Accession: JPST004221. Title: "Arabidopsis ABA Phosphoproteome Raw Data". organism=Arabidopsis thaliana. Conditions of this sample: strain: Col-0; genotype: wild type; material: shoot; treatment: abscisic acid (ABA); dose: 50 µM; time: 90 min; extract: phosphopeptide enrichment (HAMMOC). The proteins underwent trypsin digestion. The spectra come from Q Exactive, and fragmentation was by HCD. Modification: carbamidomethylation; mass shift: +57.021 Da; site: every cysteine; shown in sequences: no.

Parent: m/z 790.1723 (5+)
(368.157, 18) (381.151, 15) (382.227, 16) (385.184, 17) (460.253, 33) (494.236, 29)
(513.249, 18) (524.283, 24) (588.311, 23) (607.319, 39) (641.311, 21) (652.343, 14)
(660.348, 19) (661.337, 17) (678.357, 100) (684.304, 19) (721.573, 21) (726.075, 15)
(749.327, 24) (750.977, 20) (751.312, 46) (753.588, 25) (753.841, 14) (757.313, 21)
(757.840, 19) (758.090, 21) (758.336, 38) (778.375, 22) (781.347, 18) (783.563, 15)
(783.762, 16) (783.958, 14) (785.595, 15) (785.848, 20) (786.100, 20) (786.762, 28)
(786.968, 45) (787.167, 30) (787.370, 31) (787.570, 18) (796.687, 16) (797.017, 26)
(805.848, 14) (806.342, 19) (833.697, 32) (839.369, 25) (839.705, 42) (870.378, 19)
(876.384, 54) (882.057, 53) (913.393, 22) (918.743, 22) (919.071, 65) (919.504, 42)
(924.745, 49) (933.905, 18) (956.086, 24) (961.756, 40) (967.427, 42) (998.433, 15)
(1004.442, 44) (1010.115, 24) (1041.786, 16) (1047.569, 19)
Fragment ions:
- y5, 513.249
- y6, 641.311
- y7, 778.375
- y12 2+, 684.304
- y14 2+, 805.848
- y16 2+, 933.905
- y20 3+, 796.687
- y21 3+, 839.369
- y22 3+, 882.057
- y23 3+, 924.745
- y24 3+, 967.427
- y25 3+, 1010.115
- b3, 381.151
- b4, 494.236
- b5, 607.319
- b6, 678.357
- b8, 919.504
- b8 2+, 460.253
- b9 2+, 524.283
- b10 2+, 588.311
- b11 2+, 652.343
- b6-H2O, 660.348
- p-NH3 5+, 786.762
- internal QQQ, 385.184
- p-NH3 5+ 13C, 786.968
- p-NH3 5+ 13C2, 787.167
- p-NH3 5+ 13C3, 787.370
- y20 3+ 13C, 797.017
- y21 3+ 13C, 839.705
Putative peptide: ENHLLALQQQQQQQQHQQQNENSAMWHQGHGSR - 98%
PTMs: none | Molecular formula: C162H248N60O55S | Theoretical neutral mass: 3945.8174 Da | Bonds covered: 16 of 32 | Observed mass: 3945.825 Da | Residues the ladder does not order: E1-H3, L7-Q8, Q14-Q17, N20-E21, N22-W26, G29-R33